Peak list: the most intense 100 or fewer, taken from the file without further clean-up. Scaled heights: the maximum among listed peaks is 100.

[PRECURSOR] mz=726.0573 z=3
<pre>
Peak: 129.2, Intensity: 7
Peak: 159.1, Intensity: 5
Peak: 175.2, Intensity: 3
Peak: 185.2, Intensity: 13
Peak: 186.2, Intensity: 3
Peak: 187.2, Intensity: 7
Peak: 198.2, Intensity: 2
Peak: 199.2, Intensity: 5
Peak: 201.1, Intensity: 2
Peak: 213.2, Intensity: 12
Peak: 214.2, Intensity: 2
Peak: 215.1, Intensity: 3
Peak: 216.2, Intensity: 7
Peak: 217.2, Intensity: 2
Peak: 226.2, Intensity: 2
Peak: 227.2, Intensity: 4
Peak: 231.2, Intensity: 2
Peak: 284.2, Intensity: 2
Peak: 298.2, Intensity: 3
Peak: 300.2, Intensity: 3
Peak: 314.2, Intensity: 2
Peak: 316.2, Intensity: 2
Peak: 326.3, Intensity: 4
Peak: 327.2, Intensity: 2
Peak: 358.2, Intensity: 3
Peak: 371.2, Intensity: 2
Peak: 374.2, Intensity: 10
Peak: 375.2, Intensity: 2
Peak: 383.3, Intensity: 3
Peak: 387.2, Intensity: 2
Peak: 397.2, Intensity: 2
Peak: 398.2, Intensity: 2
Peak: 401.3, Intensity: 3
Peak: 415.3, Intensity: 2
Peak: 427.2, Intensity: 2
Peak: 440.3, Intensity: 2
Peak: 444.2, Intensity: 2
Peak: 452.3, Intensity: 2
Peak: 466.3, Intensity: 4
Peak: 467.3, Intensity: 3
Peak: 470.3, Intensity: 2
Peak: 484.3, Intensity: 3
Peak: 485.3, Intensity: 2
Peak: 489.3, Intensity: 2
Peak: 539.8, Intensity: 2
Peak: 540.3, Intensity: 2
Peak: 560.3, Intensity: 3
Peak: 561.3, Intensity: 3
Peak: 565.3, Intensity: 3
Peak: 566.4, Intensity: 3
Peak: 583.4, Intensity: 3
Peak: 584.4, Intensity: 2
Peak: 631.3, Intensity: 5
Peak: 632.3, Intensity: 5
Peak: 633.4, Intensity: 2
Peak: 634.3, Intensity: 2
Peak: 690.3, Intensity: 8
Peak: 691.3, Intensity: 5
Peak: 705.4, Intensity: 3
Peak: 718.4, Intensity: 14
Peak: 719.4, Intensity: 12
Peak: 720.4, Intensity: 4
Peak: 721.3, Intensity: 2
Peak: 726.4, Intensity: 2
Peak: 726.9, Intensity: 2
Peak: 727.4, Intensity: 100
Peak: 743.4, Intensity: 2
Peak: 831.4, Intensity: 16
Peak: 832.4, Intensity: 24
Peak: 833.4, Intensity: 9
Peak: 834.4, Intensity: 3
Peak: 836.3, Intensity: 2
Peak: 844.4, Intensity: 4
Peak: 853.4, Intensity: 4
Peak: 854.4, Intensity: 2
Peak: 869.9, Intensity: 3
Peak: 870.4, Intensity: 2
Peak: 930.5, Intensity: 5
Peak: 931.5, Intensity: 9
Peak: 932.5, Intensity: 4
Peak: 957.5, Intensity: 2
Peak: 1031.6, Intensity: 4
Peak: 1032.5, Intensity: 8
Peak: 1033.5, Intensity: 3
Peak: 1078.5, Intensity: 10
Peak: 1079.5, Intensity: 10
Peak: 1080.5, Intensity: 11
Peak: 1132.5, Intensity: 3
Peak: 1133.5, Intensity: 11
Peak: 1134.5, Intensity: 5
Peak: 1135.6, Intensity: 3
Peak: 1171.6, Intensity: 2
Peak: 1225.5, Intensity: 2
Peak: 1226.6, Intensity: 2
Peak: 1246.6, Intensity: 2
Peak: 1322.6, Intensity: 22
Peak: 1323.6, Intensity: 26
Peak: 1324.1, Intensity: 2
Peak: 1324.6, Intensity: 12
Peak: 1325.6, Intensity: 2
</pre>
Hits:
  VIIIAESKPFPQYPWTMR | 99%
Elemental formula: C104H158N24O25S; Bonds covered: 9 of 17; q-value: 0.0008; From protein: Phosphonate ABC transporter, periplasmic phosphonate-binding protein (Tery_0366, Q119I9); Taxon: Trichodesmium erythraeum; Order taken from the database: V1-I2, A5-K8, P11-Q12, P14-M17
Assignments: b12+ = 1323.6, y10+ = 1322.6, a2+ = 185.2, b2+ = 213.2, y8+ = 1078.5, y5+ = 690.3, imm W = 159.1, y5+ 13C = 691.3, y6+ = 853.4, b3+ = 326.3, y1+ = 175.2, y14++ = 869.9, a3+ = 298.2, y8++ = 539.8, y9+ = 1225.5, y6++ = 427.2

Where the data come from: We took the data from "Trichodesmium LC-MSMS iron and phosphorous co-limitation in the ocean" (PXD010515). In terms of species, the sample is from Trichodesmium erythraeum IMS101. Trichodesmium erythraeum IMS101 was grown under replete, iron-limited, phosphorus-limited and Fe/P co-limited conditions. Cell lines had been selected under 380 or 750 ppm CO2 for about 7 years. The study compares label-free proteomes across nutrient and CO2 treatments with three biological replicates each. Conditions of this sample: strain: IMS101. Enzyme: trypsin. Spectrometer: Orbitrap Fusion. Low-resolution MS/MS; allow 0.5 m/z on fragment masses.